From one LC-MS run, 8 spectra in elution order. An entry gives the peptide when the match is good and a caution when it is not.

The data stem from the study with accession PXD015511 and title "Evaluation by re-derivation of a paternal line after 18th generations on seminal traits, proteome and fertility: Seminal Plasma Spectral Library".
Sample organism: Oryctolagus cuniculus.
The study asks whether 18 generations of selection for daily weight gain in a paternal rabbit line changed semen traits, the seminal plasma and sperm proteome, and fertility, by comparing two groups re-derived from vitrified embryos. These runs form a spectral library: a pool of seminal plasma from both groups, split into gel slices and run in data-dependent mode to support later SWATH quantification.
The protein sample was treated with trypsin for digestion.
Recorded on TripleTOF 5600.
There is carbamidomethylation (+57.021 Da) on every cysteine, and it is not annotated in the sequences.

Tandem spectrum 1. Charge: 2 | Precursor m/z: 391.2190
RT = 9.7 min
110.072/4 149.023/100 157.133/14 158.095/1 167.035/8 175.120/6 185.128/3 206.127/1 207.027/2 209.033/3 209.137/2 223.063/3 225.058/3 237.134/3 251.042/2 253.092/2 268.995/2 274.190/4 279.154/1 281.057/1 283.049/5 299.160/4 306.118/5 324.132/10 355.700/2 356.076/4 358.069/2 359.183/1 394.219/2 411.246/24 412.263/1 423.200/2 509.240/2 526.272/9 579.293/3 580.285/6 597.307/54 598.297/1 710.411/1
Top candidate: AIADHVR (0.99)
Share of listed intensity explained: 51%
Backbone bonds with an ion: 6 of 6
Source protein: Malate dehydrogenase (MDH1, G1SQG5)
Residues: 249-255
Measured neutral mass: 780.423 Da
Residues whose order the peaks leave open: none
Fragment matches:
y_1	175.120
y_2	274.190
y_3	411.246
y_4	526.272
y_5	597.307
y_5^2+	299.160
y_6^2+	355.700
b_2	185.128
y_1-17	158.095
y_3-17	394.219
y_4-17	509.240
y_5-18	579.293
y_5-17	580.285
a_2	157.133
internal-HV	237.134
internal-DH	253.092
internal-ADH	324.132
internal-ADHV	423.200
H immonium	110.072

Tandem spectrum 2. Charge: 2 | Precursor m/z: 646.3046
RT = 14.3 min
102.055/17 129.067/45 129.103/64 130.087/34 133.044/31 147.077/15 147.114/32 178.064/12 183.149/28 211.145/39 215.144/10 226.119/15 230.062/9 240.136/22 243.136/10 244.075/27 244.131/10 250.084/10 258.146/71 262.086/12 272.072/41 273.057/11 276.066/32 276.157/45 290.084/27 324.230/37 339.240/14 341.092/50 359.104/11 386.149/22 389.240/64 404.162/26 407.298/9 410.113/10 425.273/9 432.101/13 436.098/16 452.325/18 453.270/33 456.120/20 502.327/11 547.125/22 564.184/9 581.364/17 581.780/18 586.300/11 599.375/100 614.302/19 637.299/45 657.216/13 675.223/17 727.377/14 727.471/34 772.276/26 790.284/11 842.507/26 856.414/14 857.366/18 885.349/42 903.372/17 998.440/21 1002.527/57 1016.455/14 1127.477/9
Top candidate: ECCDKPILEK (0.75); alternatively ECCDKPLLEK (0.25)
Leucine and isoleucine cannot be told apart here.
Measured neutral mass: 1290.595 Da
Fragment matches, assuming the first:
y_1	147.114
y_2	276.157
y_3	389.240
y_4	502.327
y_5	599.375
y_6	727.471
y_7	842.507
y_8	1002.527
y_9^2+	581.780
b_2	290.084
b_6	790.284
b_7	903.372
b_8	1016.455
y_1-18	129.103
y_1-17	130.087
y_2-18	258.146
y_5-18	581.364
b_2-18	272.072
b_3-18	432.101
b_4-18	547.125
b_5-18	675.223
b_6-18	772.276
b_7-18	885.349
b_8-18	998.440
b_9-18	1127.477
a_1	102.055
a_2	262.086
p-18^2+	637.299
internal-PI-28	183.149
internal-PI	211.145
internal-LE	243.136
internal-DK	244.131
internal-CD	276.066
internal-PIL	324.230
internal-KPI	339.240
internal-CDK	404.162
internal-CCD	436.098
internal-KPIL	452.325
internal-PILE	453.270
C(cam) immonium	133.044

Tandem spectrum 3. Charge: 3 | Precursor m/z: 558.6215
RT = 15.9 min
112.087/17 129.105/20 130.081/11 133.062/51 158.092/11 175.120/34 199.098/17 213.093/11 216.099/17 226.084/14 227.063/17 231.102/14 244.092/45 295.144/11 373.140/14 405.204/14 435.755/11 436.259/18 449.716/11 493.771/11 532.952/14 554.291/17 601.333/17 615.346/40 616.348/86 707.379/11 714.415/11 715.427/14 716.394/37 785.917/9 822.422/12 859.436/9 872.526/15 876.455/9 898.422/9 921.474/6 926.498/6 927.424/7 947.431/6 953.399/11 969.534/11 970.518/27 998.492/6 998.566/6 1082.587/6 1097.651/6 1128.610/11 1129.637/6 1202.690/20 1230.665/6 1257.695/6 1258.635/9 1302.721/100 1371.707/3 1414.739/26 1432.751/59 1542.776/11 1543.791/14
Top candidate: DQETSKDRVPLTER (0.99)
Share of listed intensity explained: 25%
Backbone bonds with an ion: 7 of 13
Measured neutral mass: 1672.843 Da
Residues whose order the peaks leave open: D1-Q2, T4-D7, P10-L11, T12-E13
Fragment matches:
y_1	175.120
y_3	405.204
y_5	615.346
y_6	714.415
y_7^2+	435.755
b_2	244.092
b_3	373.140
y_1-17	158.092
y_12-17^2+	707.379
b_2-18	226.084
b_2-17	227.063
a_2	216.099
R-17 immonium	112.087

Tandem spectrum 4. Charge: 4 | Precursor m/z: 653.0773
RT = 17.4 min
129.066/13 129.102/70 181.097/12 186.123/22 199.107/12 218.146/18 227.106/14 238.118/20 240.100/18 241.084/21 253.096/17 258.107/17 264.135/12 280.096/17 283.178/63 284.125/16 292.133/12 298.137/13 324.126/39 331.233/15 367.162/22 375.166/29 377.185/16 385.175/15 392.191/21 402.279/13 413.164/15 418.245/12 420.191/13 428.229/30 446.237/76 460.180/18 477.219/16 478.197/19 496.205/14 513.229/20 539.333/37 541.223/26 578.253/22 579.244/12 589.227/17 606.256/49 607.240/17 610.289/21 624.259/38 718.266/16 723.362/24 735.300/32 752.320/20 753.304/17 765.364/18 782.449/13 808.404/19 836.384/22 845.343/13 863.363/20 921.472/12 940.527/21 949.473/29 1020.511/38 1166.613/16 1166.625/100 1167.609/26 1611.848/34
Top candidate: EQTPGEEQVPGKYPEASKDHALAK (0.90)
Share of listed intensity explained: 41%
Backbone bonds with an ion: 10 of 23
Source protein: Uncharacterized protein (U3KPB9)
Residues: 651-674
Measured neutral mass: 2608.280 Da
Residues whose order the peaks leave open: E1-Q2, T3-G5, E6-V9, P10-Y13, P14-E15, A16-S17, K18-D19, A23-K24
Fragment matches:
y_2	218.146
y_3	331.233
y_4	402.279
y_5	539.333
y_7	782.449
y_9	940.527
y_11	1166.613
y_15	1611.848
b_2	258.107
b_5	513.229
y_1-18	129.102
y_22-18^2+	1167.609
b_2-18	240.100
b_2-17	241.084
b_5-17	496.205
b_6-18	624.259
b_7-18	753.304
internal-PGK	283.178
internal-PGE	284.125
internal-PEA	298.137
internal-PGEE	413.164
internal-PGKY	446.237
internal-PGEEQ	541.223

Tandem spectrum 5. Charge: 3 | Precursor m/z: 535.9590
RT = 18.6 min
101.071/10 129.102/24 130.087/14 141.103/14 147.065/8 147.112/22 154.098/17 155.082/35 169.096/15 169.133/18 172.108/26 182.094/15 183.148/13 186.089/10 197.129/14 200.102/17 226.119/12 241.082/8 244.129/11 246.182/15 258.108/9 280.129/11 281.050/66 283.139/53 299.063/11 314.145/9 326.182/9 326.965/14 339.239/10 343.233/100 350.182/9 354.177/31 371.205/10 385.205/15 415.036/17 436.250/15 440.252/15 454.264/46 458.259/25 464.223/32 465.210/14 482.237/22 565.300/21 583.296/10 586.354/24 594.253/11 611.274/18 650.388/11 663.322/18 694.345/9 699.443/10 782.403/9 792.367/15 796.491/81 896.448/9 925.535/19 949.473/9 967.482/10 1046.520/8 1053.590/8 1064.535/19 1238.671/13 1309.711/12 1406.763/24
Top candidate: QAPANAQEPIKDPVK (0.99)
Share of listed intensity explained: 70%
Backbone bonds with an ion: 13 of 14
Measured neutral mass: 1604.855 Da
Residues whose order the peaks leave open: Q1-A2
Fragment matches:
y_1	147.112
y_2	246.182
y_3	343.233
y_4	458.259
y_5	586.354
y_6	699.443
y_7	796.491
y_8	925.535
y_9	1053.590
y_11	1238.671
y_12	1309.711
y_13	1406.763
b_2	200.102
b_5	482.237
y_1-18	129.102
y_1-17	130.087
y_4-18	440.252
y_8-18^2+	454.264
b_2-18	182.094
b_3-17	280.129
b_4-18	350.182
b_5-18	464.223
b_5-17	465.210
b_7-18	663.322
b_8-18	792.367
a_1	101.071
a_2	172.108
internal-AP-28	141.103
internal-AP	169.096
internal-PV-28	169.133
internal-AN	186.089
internal-PV	197.129
internal-KD	244.129
internal-QE	258.108
internal-PAN	283.139
internal-NAQ	314.145
internal-PIK	339.239
internal-APAN	354.177
internal-PANAQE	611.274
internal-PIKDPV	650.388

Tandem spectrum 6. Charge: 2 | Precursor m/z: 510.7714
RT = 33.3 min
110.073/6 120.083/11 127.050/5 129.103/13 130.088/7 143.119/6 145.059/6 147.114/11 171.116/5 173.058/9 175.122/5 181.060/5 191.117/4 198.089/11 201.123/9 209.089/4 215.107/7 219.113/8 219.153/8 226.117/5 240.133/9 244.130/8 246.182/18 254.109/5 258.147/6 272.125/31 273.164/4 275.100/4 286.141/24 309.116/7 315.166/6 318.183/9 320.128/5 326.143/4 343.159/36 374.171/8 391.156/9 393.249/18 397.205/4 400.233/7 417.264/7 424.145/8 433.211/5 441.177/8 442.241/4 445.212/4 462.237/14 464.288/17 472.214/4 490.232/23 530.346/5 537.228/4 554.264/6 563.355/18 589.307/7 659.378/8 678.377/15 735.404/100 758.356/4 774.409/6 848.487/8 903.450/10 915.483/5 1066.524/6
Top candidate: DGLGDVAFVK (0.99)
Share of listed intensity explained: 57%
Backbone bonds with an ion: 8 of 9
Measured neutral mass: 1019.528 Da
Residues whose order the peaks leave open: D1-G2
Fragment matches:
y_1	147.114
y_2	246.182
y_3	393.249
y_4	464.288
y_5	563.355
y_6	678.377
y_7	735.404
y_8	848.487
b_2	173.058
b_3	286.141
b_4	343.159
y_1-18	129.103
y_1-17	130.088
a_2	145.059
a_3	258.147
a_4	315.166
internal-AF-28	191.117
internal-AF	219.113
internal-GDV	272.125
internal-VAF	318.183
internal-DVAF	433.211
F immonium	120.083

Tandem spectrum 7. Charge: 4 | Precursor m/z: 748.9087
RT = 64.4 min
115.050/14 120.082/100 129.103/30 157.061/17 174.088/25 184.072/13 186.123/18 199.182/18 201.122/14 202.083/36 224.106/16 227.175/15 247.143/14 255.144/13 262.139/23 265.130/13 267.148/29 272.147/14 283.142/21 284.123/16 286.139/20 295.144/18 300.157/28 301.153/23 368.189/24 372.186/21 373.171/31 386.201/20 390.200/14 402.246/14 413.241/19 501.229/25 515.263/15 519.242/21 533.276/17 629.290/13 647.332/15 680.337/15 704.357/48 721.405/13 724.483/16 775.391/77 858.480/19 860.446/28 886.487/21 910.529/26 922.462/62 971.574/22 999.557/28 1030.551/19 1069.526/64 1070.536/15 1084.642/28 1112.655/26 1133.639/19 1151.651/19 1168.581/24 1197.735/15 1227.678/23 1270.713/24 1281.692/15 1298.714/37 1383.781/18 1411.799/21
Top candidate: NSVADLLLLRDPGSFLLVFFAGKEQDK (0.99)
Share of listed intensity explained: 60%
Backbone bonds with an ion: 13 of 26
Source protein: Alpha-1-acid glycoprotein (ORM1, P25227)
Residues: 114-140
Measured neutral mass: 2991.606 Da
Residues whose order the peaks leave open: N1-S2, D5-L16, D26-K27
Fragment matches:
y_2	262.139
y_3	390.200
y_4	519.242
y_5	647.332
y_6	704.357
y_7	775.391
y_8	922.462
y_9	1069.526
y_10	1168.581
y_11	1281.692
b_2	202.083
b_3	301.153
b_4	372.186
y_1-18	129.103
y_3-17	373.171
y_4-18	501.229
b_2-18	184.072
b_3-18	283.142
b_3-17	284.123
a_2	174.088
internal-GK	186.123
internal-LL-28	199.182
internal-LL	227.175
internal-VF	247.143
internal-FF-28	267.148
internal-VAD	286.139
internal-FF	295.144
internal-ADL	300.157
internal-KEQ	386.201
internal-ADLL	413.241
F immonium	120.082
y_9 isotope	1070.536

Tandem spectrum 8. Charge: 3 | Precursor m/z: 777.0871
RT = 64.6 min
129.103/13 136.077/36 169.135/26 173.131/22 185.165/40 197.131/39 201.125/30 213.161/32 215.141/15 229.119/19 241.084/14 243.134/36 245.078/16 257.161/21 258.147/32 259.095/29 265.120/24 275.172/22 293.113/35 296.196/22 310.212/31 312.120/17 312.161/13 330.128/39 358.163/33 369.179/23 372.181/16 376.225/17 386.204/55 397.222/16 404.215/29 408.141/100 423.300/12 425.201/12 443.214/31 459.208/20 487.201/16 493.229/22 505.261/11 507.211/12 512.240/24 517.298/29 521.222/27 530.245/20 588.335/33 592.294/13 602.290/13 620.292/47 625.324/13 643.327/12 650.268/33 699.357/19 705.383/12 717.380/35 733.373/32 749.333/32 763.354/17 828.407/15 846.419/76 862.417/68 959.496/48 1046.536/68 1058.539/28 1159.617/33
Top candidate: IVYEDLEPVILSIEEAIQQK (0.90)
Share of listed intensity explained: 48%
Backbone bonds with an ion: 8 of 19
Source protein: aldehyde oxidase (AOX1, A0A5F9DKC9)
Residues: 691-710
Measured neutral mass: 2328.239 Da
Residues whose order the peaks leave open: I1-V2, P8-V9, I10-Q18, Q19-K20
Fragment matches:
y_2	275.172
b_2	213.161
b_3	376.225
b_4	505.261
b_5	620.292
b_6	733.373
b_7	862.417
b_9	1058.539
y_1-18	129.103
y_2-18	257.161
y_2-17	258.147
y_3-17	386.204
y_6-17	699.357
y_7-17	828.407
b_5-18	602.290
a_2	185.165
a_5	592.294
a_6	705.383
internal-PVI	310.212
internal-EEA-18	312.120
internal-EEA	330.128
internal-EDL	358.163
internal-YED	408.141
internal-IEEA	443.214
internal-SIEE	459.208
internal-EDLE	487.201
internal-VYED	507.211
internal-YEDL	521.222
Y immonium	136.077